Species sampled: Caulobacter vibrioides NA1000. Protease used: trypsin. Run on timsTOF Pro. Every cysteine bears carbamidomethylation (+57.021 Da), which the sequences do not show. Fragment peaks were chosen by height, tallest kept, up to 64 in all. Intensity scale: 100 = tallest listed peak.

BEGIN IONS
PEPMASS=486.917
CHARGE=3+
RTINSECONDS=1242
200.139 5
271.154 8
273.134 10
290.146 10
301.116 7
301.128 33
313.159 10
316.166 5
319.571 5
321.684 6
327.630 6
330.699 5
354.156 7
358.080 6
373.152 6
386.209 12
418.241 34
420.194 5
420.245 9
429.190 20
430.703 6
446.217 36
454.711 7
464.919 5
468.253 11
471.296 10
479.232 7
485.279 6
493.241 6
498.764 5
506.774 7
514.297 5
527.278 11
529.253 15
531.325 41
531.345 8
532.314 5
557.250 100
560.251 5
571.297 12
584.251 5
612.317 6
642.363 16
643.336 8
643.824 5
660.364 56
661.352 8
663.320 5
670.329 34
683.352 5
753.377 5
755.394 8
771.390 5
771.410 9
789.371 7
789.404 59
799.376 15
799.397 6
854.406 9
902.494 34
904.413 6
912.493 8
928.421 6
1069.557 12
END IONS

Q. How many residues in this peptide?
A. It has 12 residues.

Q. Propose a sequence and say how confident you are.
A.
  HYAGQIEELKDR, 99%

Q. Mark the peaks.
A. [(273.134, "a2"), (290.146, "y2"), (301.128, "b2"), (321.684, "y5-H2O 2+"), (354.156, "b3-H2O"), (386.209, "y6-H2O 2+"), (418.241, "y3"), (429.190, "b4"), (506.774, "y8-H2O 2+"), (514.297, "y4-NH3"), (529.253, "a5"), (531.325, "y4"), (557.250, "b5"), (571.297, "y10-NH3 2+"), (642.363, "y5-H2O"), (643.336, "y5-NH3"), (660.364, "y5"), (661.352, "y11 2+"), (670.329, "b6"), (771.390, "y6-H2O"), (789.404, "y6"), (799.376, "b7"), (902.494, "y7"), (928.421, "b8"), (1069.557, "y9-H2O")]

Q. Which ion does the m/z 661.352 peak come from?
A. m/z 661.352 is assigned as y11 2+, that is, the last 11 residues (YAGQIEELKDR), charge 2+.